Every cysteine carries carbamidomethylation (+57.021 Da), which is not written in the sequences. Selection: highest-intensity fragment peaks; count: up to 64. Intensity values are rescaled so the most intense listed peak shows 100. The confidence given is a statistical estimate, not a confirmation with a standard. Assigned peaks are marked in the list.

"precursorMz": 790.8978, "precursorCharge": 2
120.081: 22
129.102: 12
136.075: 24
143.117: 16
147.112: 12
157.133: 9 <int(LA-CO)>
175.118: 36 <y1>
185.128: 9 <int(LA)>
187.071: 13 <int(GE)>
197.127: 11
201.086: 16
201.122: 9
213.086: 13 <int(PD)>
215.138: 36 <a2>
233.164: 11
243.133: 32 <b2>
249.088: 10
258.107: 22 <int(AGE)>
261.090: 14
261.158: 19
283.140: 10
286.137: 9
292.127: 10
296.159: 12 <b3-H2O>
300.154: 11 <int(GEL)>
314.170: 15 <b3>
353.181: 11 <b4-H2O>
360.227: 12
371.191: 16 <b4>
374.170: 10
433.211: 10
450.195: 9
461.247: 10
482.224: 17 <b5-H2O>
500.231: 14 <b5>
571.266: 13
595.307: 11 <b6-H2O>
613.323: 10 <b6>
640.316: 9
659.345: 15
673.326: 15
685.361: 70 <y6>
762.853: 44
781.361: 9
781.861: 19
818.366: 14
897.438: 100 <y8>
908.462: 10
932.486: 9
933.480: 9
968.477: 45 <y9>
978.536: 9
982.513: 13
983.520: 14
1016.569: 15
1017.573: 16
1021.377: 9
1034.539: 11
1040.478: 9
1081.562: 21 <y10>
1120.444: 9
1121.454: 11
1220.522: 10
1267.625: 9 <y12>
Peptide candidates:
- ELAGELAPDPLNADR (prob. 99%)
PTMs: none
Calculated monoisotopic mass: 1579.7842 Da
Mass error: -2.0 ppm
Cleavages seen: 8 of 14
Order taken from the database: E1-L2, P8-D9, P10-D14

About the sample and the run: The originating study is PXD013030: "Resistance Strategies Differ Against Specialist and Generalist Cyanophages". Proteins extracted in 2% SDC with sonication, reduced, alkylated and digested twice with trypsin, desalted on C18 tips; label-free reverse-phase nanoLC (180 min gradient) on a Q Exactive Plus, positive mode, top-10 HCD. The sample: organism: Synechococcus; treatment: cyanophage infection. Digest: trypsin. The data were collected using HCD fragmentation.